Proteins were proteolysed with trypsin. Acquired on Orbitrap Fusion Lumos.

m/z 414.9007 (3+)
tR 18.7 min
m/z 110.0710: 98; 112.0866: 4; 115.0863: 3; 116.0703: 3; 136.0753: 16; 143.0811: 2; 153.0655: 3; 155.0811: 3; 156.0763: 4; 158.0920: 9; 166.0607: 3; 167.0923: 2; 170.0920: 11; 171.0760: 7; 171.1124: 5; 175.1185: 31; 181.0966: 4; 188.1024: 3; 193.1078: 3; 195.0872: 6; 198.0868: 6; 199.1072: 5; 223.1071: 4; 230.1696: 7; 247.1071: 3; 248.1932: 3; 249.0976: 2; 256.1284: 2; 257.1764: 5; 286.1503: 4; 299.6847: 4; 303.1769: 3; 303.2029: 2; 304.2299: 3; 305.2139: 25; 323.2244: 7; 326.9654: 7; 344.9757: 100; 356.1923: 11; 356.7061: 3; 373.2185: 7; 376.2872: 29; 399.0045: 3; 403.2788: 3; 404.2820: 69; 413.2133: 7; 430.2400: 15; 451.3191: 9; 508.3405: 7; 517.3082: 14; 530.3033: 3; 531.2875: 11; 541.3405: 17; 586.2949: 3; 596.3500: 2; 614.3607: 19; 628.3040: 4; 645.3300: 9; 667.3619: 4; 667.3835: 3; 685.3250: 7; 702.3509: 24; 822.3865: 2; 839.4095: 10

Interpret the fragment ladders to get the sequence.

The precursor appears at m/z 414.9007 with charge 3+; its neutral mass is 1241.680 Da.

y series, read from the C-terminus, beginning at water plus a proton (19.018):
y1 175.1185: +156.1007 = R
y3 373.2185: +198.1000 = a gap (could be P + T, in either order)
y4 430.2400: +57.0215 = G
y5 531.2875: +101.0475 = T
y6 645.3300: +114.0425 = N
y7 702.3509: +57.0209 = G
y8 839.4095: +137.0586 = H
Delta mass, final y ion to intact peptide (MH+): 403.28 = V with the terminal +304.21

For the b series, read from the N-terminus and start from a proton (1.007):
b1 404.2820: +403.2747 = V with the terminal +304.21
b2 541.3405: +137.0585 = H

That gives (+304.21)-VHGNTG[198.1000 Da]R; these steps do not settle the rest.

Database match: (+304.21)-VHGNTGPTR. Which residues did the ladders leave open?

PT accounts for the 198.1000 gap (calc. 198.100).
The peptide's calculated mass is 1241.680 Da.

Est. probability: 0.99
Interpreted peaks: 175.1185 y1 +R, 373.2185 y3 +PT, 430.2400 y4 +G, 531.2875 y5 +T, 645.3300 y6 +N, 702.3509 y7 +G, 839.4095 y8 +H, 404.2820 b1 +(+304.21)-V, 541.3405 b2 +H, 299.6847 b3++ +G, 356.7061 b4++ +N, 158.0920 y1-NH3, 356.1923 y3-NH3, 413.2133 y4-NH3, 628.3040 y6-NH3, 685.3250 y7-NH3, 822.3865 y8-NH3, 376.2872 a1, 155.0811 GP internal, 167.0923 HG-CO internal, 171.1124 PT-CO internal, 181.0966 PT-H2O internal, 195.0872 HG internal, 199.1072 PT internal, 256.1284 TGP internal, 110.0710 immonium H, 112.0866 immonium R-NH3, 305.2139 tag ion